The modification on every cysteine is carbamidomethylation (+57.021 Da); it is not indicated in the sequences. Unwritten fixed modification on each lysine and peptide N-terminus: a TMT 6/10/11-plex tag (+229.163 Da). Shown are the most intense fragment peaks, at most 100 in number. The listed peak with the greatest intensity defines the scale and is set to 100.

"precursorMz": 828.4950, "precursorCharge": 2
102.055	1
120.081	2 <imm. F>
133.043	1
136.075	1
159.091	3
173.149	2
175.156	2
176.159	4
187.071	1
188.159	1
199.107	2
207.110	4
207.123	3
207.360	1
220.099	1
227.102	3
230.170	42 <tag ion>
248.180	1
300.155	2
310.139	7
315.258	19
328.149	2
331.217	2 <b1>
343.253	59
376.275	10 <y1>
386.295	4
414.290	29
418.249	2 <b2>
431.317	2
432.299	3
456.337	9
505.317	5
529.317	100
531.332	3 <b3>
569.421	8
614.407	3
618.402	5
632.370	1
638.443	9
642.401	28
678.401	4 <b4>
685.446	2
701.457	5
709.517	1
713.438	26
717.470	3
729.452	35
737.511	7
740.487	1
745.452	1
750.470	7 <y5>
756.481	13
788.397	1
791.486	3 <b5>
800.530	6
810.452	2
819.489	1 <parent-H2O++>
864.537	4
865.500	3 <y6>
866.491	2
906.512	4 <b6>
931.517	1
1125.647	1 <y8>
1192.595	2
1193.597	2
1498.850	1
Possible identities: {"TSIFIDGGFLK": "very likely"}
Mods: only the fixed ones
Theoretical neutral mass: 1654.9700 Da
Matched intensity: 16%
Cleavages seen: 7 of 10
Protein: NYN domain-containing protein (DQK91_09150, A0A6P1ZKG8)
Protein positions: 47-57
Measured neutral mass: 1654.975 Da
Order not shown by the fragments: G7-L10

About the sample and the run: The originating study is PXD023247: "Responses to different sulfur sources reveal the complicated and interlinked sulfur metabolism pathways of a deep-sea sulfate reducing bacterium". The sample derives from Oceanidesulfovibrio marinus. Conditions of this sample: run type: fraction series; strain: CS1; material: cells. Protease used: trypsin. Precursors were fragmented using HCD; instrument: Q Exactive Plus.